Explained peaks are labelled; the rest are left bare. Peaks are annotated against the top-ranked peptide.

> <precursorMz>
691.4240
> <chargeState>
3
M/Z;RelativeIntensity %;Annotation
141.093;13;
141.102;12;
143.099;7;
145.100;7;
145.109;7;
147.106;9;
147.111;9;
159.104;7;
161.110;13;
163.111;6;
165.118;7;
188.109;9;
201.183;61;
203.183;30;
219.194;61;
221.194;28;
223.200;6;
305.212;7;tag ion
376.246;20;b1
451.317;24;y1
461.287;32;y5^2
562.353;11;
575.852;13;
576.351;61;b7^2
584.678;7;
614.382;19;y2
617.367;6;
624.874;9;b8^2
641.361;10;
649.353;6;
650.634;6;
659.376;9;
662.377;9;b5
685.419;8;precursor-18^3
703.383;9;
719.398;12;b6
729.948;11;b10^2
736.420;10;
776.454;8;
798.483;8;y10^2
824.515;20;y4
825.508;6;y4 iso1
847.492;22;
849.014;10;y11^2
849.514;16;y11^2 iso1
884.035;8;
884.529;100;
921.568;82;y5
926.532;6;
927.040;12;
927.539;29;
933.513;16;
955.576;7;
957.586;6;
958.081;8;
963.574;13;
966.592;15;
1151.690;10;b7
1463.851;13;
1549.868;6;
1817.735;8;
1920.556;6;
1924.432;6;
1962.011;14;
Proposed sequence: (+304.21)-ATGGAGK(+304.21)PPLYK(+304.21), near certain, 99%
Modifications: an iTRAQ 8-plex tag on the N-terminus, an iTRAQ 8-plex tag on K7 and an iTRAQ 8-plex tag on K12
Elemental formula: C74[13C]21H158N23[15N]3O24
Theoretical neutral mass: 2071.2558 Da
Precursor error: -2.7 ppm
Order taken from the database: G3-A5, P9-L10

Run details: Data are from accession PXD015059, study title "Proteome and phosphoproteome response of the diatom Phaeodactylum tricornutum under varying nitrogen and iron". The sample originates from Phaeodactylum tricornutum. Acquisition instrument: LTQ Orbitrap Velos.